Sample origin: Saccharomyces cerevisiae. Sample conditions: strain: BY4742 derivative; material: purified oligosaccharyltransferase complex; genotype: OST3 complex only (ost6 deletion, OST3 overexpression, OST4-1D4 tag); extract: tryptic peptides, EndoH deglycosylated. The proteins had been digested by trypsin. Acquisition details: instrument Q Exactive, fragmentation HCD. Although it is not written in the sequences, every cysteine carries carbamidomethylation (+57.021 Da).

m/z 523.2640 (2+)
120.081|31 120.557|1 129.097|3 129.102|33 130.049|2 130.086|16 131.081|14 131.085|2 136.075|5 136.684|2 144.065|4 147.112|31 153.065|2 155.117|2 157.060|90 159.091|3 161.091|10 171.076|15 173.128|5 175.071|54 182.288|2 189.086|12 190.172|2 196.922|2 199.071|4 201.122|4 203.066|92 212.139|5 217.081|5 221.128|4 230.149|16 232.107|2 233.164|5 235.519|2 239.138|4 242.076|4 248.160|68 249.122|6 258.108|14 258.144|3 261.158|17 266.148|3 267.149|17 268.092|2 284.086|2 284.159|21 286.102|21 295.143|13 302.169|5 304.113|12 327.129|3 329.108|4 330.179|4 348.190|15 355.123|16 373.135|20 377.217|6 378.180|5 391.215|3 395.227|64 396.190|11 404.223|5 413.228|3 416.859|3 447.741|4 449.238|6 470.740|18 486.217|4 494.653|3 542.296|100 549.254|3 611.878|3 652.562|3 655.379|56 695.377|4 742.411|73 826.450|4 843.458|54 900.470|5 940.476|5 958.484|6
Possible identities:
1. SDTSIFFTK | very high, 99%
Chemical formula: C48H72N10O16
Calculated monoisotopic mass: 1044.5128 Da
Matched intensity: 80%
Bonds covered: 8 of 8
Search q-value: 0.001
Protein match: Dolichyl-diphosphooligosaccharide--protein glycosyltransferase subunit 3 (OST3, P48439)
Position in protein: 102-110
Observed mass: 1044.513 Da
Order not fixed by the main ion series: none
Ion assignments: 120.081 is immonium F, 129.102 is y1-H2O, 130.086 is y1-NH3, 147.112 is y1, 161.091 is internal TS-CO, 171.076 is internal TS-H2O, 173.128 is internal SI-CO, 175.071 is a2, 189.086 is internal TS, 199.071 is internal DT-H2O, 201.122 is internal SI, 203.066 is b2, 217.081 is internal DT, 221.128 is internal FT-CO, 230.149 is y2-H2O, 233.164 is internal IF-CO, 248.160 is y2, 249.122 is internal FT, 261.158 is internal IF, 267.149 is internal FF-CO, 284.159 is internal TSI-H2O, 286.102 is b3-H2O, 295.143 is internal FF, 302.169 is internal TSI, 304.113 is b3, 330.179 is internal SIF-H2O, 348.190 is internal SIF, 373.135 is b4-H2O, 377.217 is y3-H2O, 378.180 is internal FFT-H2O, 395.227 is y3, 396.190 is internal FFT, 413.228 is y7-H2O(2+), 449.238 is internal TSIF, 470.740 is y8-H2O(2+), 486.217 is b5-H2O, 542.296 is y4, 655.379 is y5, 742.411 is y6, 843.458 is y7, 940.476 is y8-H2O, 958.484 is y8